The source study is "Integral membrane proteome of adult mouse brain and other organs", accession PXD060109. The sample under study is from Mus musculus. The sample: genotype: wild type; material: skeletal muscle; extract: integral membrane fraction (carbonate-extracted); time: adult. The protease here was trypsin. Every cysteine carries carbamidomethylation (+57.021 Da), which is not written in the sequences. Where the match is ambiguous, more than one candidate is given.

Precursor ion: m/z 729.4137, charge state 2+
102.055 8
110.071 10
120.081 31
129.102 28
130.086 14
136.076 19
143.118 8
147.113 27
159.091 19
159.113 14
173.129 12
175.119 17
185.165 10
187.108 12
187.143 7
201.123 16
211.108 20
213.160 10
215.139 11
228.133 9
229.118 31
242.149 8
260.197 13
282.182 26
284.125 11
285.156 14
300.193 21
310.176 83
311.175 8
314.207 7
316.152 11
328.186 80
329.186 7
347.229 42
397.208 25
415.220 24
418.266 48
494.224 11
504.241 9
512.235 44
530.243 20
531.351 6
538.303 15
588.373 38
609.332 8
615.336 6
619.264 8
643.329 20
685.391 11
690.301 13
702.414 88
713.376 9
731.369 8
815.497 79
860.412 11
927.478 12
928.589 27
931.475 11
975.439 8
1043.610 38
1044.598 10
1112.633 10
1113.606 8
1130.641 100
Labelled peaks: 147.113 y1 +K, 260.197 y2 +L, 347.229 y3 +S, 418.266 y4 +A, 531.351 y5 +I, 588.373 y6 +G, 702.414 y7 +N, 815.497 y8 +I, 928.589 y9 +L, 1043.610 y10 +D, 1130.641 y11 +S, 229.118 b2 +[Formyl]-IS, 328.186 b3 +V, 415.220 b4 +S, 530.243 b5 +D, 643.329 b6 +L, 927.478 b9 +ING, 129.102 y1-H2O, 130.086 y1-NH3, 685.391 y7-NH3, 1112.633 y11-H2O, 1113.606 y11-NH3, 211.108 b2-H2O, 310.176 b3-H2O, 397.208 b4-H2O, 512.235 b5-H2O, 201.123 a2, 300.193 a3, 615.336 a6, 159.113 internal-SV-CO, 187.108 internal-SV, 228.133 internal-IN, 242.149 internal-GIA, 285.156 internal-ING, 316.152 internal-SDL
Proposed sequence: [Formyl]-ISVSDLINGIASLK
Confidence in the match: good, 85%
Alternatives: none in contention
Theoretical neutral mass: 1456.8137 Da; Cleavages seen: 12 of 13; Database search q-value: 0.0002; Species: Mus musculus; Observed mass: 1456.813 Da; Order not fixed by the main ion series: I1-S2